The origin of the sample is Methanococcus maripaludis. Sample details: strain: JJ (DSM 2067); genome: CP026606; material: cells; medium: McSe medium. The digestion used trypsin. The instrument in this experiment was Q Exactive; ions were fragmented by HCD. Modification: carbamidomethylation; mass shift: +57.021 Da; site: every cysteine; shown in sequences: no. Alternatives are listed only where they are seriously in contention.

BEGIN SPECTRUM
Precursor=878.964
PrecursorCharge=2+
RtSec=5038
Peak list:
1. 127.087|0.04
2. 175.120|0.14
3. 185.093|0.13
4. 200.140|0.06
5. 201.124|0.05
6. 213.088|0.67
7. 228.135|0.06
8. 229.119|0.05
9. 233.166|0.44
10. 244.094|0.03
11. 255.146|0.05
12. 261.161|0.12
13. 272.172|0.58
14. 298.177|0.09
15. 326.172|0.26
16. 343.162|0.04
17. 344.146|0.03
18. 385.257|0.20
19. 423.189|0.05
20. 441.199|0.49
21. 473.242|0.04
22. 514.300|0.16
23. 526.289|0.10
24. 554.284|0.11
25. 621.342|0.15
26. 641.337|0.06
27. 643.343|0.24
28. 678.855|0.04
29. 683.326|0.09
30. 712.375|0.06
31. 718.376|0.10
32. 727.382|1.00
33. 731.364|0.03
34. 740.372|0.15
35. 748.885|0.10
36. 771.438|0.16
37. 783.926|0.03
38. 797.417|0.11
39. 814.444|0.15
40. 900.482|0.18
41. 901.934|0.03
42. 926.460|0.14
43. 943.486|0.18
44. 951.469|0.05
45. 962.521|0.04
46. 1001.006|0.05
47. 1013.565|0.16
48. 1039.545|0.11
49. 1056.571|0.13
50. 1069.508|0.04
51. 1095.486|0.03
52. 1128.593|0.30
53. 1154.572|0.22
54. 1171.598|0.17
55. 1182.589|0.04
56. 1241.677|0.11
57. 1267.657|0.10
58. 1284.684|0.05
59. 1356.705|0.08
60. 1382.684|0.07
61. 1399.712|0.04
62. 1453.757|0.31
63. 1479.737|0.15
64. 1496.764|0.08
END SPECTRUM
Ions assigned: [(175.120, "y1 +R"), (272.172, "y2 +P"), (385.257, "y3 +I"), (514.300, "y4 +E"), (643.343, "y5 +E"), (1056.571, "y8 +LEK(carb)"), (1171.598, "y9 +D"), (1284.684, "y10 +I"), (1399.712, "y11 +D"), (1496.764, "y12 +P"), (748.885, "y12^2+"), (261.161, "b2 +FL"), (473.242, "b4 +PD"), (814.444, "b7 +IDL"), (943.486, "b8 +E"), (255.146, "y2-NH3"), (797.417, "y6-NH3"), (926.460, "y7-NH3"), (1039.545, "y8-NH3"), (1154.572, "y9-NH3"), (1267.657, "y10-NH3"), (1382.684, "y11-NH3"), (1479.737, "y12-NH3"), (740.372, "y12-NH3^2+"), (233.166, "a2"), (185.093, "int. PD-CO"), (201.124, "int. DI-CO"), (213.088, "int. PD"), (229.119, "int. DI"), (326.172, "int. LPD"), (344.146, "int. DID"), (441.199, "int. PDID"), (554.284, "int. PDIDL"), (683.326, "int. PDIDLE")]
Proposed peptide: FLPDIDLEK(carb)EEIPR
Certainty: 90%
Other candidates: -
Modifications: carbamylation on K9; Chemical formula: C79H125N19O26; Theoretical neutral mass: 1755.9043 Da; Intensity explained: 62%; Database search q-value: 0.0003; Observed mass: 1755.913 Da; Order taken from the database: F1-L2